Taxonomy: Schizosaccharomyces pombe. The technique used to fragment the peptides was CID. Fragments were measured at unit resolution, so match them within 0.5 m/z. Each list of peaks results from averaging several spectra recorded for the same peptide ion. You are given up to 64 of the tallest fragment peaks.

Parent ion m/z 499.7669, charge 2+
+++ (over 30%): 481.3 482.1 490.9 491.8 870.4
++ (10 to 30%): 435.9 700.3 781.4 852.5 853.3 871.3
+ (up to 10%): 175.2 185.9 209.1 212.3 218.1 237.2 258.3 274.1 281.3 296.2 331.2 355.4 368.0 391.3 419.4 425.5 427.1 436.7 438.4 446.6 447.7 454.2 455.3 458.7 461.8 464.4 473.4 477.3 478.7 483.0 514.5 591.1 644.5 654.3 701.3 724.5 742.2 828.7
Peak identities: precursor-H2O++ (490.9); y8+ (870.4); b8+ (852.5); y8+ isotope (871.3); b7+ (781.4); y6+ (700.3); y8++ (435.9); b7++ (391.3); y2+ (218.1); b3-H2O+ (281.3)
First choice: KGISEEHAK (very high, 99%)
Modified residues: none
Molecular formula: C42H71N13O15
Theoretical neutral mass: 997.5193 Da
Cleavages seen: 4 of 8
Order taken from the database: G2-I3, S4-H7